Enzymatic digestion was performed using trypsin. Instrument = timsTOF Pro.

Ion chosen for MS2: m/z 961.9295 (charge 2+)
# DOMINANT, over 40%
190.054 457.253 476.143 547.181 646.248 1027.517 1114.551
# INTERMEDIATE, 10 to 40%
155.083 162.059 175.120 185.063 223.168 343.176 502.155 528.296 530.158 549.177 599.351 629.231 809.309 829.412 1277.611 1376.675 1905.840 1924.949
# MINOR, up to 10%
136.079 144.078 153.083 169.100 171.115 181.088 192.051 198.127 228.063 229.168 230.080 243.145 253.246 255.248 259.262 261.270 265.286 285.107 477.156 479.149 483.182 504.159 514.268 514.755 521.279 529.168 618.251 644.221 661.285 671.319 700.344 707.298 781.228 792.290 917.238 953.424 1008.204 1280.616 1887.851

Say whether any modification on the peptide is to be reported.
Yes, acetylation on the N-terminus and oxidation on M1.

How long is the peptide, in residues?
Length: 19 residues.

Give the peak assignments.
175.120 [y1]; 457.253 [y5]; 528.296 [y6]; 829.412 [y9]; 1027.517 [y11]; 514.268 [y11^2]; 1114.551 [y12]; 1277.611 [y13]; 1376.675 [y14]; 190.054 [b1]; 476.143 [b4]; 547.181 [b5]; 646.248 [b6]; 809.309 [b7]; 343.176 [y4-NH3]; 483.182 [b5-CH4SO]; 529.168 [b5-H2O]; 530.158 [b5-NH3]; 629.231 [b6-NH3]; 792.290 [b7-NH3]; 162.059 [a1]; 618.251 [a6]; 953.424 [precursor-NH3^2]; 155.083 [PG internal]

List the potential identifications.
1. (+42.01)-M(+15.99)DNGAVYSPTTEAAPGAGR, secure, 99%

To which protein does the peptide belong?
CKLF-like MARVEL transmembrane domain containing 6 (Cmtm6, A0A8C2MEY9), residues 1 to 19.

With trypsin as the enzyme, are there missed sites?
Missed sites: 0.

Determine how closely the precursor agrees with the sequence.
theoretical_mz=961.9311; error=-1.6 ppm.

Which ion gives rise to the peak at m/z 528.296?
The ion observed at m/z 528.296 is y6. It represents the last 6 residues (APGAGR), charge 1+.